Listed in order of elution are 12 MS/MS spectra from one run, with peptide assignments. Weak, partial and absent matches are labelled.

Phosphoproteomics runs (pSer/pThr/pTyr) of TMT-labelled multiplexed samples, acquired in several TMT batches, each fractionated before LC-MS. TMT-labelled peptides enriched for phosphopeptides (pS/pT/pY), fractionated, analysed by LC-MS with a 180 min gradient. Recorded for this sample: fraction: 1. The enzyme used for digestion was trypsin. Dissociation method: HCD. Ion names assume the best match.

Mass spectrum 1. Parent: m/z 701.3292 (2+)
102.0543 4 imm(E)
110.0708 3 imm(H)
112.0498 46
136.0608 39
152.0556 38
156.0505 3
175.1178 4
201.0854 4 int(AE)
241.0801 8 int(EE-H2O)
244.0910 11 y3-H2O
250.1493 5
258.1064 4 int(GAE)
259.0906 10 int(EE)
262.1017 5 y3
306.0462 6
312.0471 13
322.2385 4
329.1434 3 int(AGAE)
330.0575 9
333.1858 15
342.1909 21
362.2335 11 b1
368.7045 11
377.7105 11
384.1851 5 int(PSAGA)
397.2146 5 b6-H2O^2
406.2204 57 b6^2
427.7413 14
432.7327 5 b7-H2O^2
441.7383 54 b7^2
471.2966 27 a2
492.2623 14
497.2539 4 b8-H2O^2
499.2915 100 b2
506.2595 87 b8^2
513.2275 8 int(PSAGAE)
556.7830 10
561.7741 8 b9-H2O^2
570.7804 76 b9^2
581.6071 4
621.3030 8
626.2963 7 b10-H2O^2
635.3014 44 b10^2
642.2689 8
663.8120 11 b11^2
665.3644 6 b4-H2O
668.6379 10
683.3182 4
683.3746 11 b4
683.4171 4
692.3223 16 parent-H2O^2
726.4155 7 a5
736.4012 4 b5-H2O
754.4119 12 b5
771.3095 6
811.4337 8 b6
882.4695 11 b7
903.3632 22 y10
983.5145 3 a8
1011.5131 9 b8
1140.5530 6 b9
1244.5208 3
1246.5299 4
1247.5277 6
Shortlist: {"(+304.21)-GHPSAGAEEEGG": 0.99}
Mods: a TMTpro tag on the N-terminus
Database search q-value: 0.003
Residues the ladder does not order: P3-S4

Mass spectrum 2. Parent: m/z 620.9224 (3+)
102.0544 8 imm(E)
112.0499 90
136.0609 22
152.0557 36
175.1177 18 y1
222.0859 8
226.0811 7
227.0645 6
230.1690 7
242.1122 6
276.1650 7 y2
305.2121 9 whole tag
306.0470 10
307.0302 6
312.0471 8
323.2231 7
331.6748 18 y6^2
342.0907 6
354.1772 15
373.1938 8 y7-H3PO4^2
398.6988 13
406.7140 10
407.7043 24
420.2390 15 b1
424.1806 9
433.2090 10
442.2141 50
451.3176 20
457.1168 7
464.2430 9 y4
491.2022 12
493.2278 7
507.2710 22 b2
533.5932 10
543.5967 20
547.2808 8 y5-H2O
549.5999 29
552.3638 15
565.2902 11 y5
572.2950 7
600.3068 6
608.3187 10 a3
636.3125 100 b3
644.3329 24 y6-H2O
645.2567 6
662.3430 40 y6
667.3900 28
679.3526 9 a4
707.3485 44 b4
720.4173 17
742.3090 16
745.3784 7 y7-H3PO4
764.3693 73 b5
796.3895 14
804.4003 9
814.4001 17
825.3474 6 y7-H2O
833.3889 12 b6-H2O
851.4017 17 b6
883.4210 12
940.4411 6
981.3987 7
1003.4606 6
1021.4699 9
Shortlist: {"(+304.21)-DSEAGSS(+79.97)T(+79.97)PTTSTR": 0.75, "(+304.21)-DSEAGSS(+79.97)TPT(+79.97)TSTR": 0.15}
The fragments leave the site open.

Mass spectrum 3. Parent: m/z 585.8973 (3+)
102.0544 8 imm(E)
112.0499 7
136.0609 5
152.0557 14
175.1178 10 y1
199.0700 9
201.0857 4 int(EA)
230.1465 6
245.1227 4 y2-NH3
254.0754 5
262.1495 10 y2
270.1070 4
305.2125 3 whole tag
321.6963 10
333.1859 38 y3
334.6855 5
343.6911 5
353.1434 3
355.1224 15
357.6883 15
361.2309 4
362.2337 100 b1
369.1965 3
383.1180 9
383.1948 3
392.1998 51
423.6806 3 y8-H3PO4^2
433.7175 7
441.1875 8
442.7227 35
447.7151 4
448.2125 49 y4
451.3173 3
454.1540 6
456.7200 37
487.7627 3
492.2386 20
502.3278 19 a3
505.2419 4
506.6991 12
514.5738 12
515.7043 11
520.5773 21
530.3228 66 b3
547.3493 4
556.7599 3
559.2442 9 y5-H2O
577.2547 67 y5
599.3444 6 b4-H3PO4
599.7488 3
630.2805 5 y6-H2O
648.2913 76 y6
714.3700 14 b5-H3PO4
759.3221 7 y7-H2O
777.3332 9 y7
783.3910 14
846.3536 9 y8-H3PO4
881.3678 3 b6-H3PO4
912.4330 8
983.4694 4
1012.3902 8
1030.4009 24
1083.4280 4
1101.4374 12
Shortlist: {"(+304.21)-GPAS(+79.97)DS(+79.97)EAEDASR": 0.99}
Mods: a TMTpro tag on the N-terminus, phosphorylation on S4 and phosphorylation on S6
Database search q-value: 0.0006
Residues the ladder does not order: P2-A3, S4-S6

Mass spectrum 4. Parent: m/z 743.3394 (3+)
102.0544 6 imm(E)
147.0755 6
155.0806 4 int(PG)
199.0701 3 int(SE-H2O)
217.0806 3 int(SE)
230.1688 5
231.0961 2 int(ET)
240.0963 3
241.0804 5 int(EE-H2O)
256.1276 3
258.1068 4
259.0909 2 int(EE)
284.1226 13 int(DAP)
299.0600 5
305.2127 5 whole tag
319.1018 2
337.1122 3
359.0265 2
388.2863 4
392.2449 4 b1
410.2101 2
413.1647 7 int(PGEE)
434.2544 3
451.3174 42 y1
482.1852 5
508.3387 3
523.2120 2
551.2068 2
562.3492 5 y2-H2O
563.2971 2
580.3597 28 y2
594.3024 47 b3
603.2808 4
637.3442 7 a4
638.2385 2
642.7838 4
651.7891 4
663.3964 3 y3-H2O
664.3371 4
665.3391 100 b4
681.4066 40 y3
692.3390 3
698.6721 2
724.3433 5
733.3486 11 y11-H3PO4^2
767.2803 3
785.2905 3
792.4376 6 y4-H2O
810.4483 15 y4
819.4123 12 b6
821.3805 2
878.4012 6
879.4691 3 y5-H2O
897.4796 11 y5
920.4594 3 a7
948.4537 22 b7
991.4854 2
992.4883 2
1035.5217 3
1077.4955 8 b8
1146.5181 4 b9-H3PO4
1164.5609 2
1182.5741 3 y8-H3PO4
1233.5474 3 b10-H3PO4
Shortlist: {"(+304.21)-SSDAPGEES(+79.97)SSETEK(+304.21)": 0.75, "(+304.21)-SSDAPGEESS(+79.97)SETEK(+304.21)": 0.25}
The fragments leave the site open.

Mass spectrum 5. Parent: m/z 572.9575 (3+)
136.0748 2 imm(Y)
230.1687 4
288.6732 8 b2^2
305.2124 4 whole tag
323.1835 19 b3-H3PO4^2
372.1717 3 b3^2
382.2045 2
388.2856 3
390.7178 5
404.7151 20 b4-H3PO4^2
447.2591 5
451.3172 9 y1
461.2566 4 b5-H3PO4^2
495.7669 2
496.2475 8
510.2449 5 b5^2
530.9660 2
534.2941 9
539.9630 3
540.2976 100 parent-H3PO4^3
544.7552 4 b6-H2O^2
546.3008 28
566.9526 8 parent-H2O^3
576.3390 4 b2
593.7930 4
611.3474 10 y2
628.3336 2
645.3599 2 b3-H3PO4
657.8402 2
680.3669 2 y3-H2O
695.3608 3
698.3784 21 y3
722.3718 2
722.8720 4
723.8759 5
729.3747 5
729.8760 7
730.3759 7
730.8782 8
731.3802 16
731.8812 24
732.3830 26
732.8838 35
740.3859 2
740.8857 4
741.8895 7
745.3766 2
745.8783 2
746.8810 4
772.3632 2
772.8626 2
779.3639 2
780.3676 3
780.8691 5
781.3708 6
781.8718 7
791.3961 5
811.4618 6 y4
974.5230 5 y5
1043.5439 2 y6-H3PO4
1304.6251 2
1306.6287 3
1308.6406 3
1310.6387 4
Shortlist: {"(+304.21)-RDS(+79.97)YLSC(+57.02)K(+304.21)": 0.99}
Mods: a TMTpro tag on the N-terminus, phosphorylation on S3, carbamidomethylation on C7 and a TMTpro tag on K8
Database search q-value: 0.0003
Residues the ladder does not order: R1-D2

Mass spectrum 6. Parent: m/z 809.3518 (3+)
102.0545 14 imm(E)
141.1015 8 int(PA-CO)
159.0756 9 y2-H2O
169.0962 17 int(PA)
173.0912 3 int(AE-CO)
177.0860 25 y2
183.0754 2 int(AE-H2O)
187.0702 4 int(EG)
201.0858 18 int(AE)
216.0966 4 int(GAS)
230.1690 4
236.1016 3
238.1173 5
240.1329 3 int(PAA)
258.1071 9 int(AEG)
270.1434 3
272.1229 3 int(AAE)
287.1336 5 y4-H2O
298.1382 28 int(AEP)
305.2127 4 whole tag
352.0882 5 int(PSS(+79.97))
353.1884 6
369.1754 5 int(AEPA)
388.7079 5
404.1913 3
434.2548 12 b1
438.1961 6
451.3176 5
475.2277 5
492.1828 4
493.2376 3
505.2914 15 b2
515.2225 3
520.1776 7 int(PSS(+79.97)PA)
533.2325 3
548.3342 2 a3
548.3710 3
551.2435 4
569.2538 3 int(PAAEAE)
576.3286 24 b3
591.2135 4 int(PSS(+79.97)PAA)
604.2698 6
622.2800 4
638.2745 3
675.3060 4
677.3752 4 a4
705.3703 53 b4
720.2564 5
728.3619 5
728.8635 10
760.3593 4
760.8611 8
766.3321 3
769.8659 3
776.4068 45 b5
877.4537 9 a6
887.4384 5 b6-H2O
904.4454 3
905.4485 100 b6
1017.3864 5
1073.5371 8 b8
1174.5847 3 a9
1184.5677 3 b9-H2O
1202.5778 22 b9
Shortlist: {"(+304.21)-EAAEAEPAEPSS(+79.97)PAAEAEGASA": 0.70, "(+304.21)-EAAEAEPAEPS(+79.97)SPAAEAEGASA": 0.15}
The fragments leave the site open.

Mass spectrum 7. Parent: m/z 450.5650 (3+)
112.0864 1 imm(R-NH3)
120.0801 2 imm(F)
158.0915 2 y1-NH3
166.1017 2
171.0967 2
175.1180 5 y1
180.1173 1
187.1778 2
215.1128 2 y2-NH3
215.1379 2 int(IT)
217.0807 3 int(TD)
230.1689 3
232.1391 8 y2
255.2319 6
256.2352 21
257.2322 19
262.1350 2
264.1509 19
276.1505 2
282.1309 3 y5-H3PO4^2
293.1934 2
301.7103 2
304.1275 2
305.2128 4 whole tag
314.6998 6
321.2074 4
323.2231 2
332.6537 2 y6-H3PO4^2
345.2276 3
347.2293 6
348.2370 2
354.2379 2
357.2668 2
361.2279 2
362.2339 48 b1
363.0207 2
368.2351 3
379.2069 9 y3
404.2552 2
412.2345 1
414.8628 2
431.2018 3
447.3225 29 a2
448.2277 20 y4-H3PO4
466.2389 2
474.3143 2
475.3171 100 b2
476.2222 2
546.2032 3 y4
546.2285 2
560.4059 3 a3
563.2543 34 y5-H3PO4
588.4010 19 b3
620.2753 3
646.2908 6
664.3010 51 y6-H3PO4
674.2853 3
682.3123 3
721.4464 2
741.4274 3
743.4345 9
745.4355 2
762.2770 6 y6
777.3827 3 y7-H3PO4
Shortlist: {"(+304.21)-GIITDS(+79.97)FGR": 0.85, "(+304.21)-GILTDS(+79.97)FGR": 0.10}
The I/L forms fit the peaks equally well.
Mods: a TMTpro tag on the N-terminus and phosphorylation on S6
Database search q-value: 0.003
Residues the ladder does not order: T4-D5

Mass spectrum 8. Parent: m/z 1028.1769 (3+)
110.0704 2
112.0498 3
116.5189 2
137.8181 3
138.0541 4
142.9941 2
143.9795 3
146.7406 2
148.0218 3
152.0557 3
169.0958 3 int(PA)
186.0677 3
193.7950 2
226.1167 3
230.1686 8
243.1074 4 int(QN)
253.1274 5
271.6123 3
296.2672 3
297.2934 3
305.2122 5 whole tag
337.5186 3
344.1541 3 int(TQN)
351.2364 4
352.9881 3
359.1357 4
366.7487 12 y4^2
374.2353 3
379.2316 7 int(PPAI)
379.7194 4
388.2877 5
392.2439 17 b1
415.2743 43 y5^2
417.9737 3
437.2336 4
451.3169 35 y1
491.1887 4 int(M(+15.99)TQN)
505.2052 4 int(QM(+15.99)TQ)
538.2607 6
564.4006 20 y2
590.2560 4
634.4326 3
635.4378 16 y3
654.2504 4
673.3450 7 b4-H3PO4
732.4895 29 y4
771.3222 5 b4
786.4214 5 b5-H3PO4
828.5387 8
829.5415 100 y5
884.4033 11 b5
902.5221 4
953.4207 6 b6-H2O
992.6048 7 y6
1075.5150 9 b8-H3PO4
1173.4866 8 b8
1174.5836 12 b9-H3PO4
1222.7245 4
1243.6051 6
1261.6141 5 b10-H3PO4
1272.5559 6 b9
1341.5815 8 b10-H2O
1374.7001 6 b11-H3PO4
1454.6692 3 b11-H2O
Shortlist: {"(+304.21)-SPS(+79.97)DISSDVSIQM(+15.99)TQNYPPAIK(+304.21)": 0.95}
Mods: a TMTpro tag on the N-terminus, phosphorylation on S3, oxidation on M13 and a TMTpro tag on K22
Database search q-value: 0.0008
Residues the ladder does not order: P2-D4, S6-D8, S10-N16

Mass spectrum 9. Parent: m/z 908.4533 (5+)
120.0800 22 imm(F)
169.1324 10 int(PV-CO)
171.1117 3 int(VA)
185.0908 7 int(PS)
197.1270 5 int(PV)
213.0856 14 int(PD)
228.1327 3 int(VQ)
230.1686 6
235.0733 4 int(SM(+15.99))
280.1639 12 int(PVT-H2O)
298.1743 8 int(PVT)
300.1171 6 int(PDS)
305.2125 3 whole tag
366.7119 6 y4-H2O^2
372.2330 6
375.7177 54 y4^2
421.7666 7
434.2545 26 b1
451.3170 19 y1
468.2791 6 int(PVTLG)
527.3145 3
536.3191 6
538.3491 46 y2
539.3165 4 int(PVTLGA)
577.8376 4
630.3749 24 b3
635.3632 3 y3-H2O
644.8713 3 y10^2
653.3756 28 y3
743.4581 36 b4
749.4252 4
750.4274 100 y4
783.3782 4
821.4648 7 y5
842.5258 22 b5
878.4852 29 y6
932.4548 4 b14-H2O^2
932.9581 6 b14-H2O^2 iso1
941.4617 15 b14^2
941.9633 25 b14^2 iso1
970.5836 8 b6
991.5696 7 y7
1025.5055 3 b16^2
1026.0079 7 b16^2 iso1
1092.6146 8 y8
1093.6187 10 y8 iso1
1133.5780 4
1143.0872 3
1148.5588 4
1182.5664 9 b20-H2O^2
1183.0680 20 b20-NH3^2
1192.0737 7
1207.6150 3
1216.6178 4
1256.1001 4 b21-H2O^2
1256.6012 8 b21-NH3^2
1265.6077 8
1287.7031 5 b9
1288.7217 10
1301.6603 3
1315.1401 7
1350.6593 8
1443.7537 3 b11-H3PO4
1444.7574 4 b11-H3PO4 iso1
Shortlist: {"(+304.21)-EPVLVQTTDSS(+79.97)PSRPASSASFVASTESM(+15.99)PVTLGAPDSK(+304.21)": 0.55, "(+304.21)-EPVLVQTTDS(+79.97)SPSRPASSASFVASTESM(+15.99)PVTLGAPDSK(+304.21)": 0.10, "(+304.21)-EPVLVQTTDSSPS(+79.97)RPASSASFVASTESM(+15.99)PVTLGAPDSK(+304.21)": 0.10}
The fragments leave the site open.

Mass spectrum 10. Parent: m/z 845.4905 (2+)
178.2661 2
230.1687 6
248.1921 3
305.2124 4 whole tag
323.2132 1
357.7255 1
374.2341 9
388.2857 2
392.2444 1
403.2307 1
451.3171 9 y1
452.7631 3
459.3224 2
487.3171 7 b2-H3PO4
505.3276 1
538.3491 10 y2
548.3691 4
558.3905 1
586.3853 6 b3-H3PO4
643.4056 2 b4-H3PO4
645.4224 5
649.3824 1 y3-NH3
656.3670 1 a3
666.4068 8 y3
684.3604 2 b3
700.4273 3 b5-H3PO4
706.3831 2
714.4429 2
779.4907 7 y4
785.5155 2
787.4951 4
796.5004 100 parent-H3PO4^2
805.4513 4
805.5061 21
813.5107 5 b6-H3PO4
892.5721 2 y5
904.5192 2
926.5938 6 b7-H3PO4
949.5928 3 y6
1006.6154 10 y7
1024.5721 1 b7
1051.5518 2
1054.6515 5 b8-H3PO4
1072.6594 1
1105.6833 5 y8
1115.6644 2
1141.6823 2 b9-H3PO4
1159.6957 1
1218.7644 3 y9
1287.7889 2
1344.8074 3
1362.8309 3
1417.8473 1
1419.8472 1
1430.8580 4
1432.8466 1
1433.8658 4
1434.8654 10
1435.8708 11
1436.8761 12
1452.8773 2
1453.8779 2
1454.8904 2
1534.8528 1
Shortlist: {"(+304.21)-S(+79.97)IVGGLLQSK(+304.21)": 0.95}
Mods: a TMTpro tag on the N-terminus, phosphorylation on S1 and a TMTpro tag on K10
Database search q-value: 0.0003
Residues the ladder does not order: none

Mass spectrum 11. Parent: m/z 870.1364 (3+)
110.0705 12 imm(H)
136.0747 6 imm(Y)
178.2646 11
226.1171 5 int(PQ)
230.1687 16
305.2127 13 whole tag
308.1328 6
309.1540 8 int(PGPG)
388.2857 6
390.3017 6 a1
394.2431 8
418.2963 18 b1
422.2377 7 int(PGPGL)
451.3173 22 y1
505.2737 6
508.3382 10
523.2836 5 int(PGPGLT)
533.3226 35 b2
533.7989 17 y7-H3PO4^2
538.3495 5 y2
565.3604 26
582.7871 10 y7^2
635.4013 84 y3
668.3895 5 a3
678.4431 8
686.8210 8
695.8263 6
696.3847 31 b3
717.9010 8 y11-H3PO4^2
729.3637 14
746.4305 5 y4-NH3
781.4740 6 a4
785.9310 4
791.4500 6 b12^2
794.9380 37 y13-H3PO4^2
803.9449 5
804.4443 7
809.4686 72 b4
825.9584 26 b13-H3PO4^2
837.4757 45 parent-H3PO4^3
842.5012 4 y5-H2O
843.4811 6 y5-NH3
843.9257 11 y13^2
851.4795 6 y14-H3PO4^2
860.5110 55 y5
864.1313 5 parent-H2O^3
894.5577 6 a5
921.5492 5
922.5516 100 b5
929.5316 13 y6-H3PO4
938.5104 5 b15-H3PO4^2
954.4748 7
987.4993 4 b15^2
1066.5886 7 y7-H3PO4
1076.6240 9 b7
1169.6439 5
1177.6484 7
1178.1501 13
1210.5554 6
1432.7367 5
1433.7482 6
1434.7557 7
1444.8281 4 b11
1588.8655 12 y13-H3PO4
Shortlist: {"(+304.21)-IDYLLPGPGLTHS(+79.97)PQPSK(+304.21)": 0.99}
Mods: a TMTpro tag on the N-terminus, phosphorylation on S13 and a TMTpro tag on K18
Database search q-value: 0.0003
Residues the ladder does not order: P6-G7, P8-T11, P14-Q15

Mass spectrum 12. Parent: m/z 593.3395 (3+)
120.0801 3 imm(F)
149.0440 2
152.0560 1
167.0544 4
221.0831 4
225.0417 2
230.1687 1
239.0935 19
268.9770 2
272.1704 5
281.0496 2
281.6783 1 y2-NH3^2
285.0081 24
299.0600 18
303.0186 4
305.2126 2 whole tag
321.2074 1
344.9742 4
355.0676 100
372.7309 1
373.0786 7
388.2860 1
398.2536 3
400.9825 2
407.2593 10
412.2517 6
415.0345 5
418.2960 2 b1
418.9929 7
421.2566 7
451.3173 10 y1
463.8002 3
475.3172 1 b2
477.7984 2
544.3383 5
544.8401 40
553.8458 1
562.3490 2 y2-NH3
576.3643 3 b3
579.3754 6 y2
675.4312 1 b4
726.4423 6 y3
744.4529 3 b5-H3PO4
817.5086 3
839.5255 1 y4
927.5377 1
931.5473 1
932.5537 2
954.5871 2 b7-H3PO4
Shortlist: {"(+304.21)-IGTVS(+79.97)PLFQK(+304.21)": 0.90}
Mods: a TMTpro tag on the N-terminus, phosphorylation on S5 and a TMTpro tag on K10
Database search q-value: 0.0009
Residues the ladder does not order: S5-P6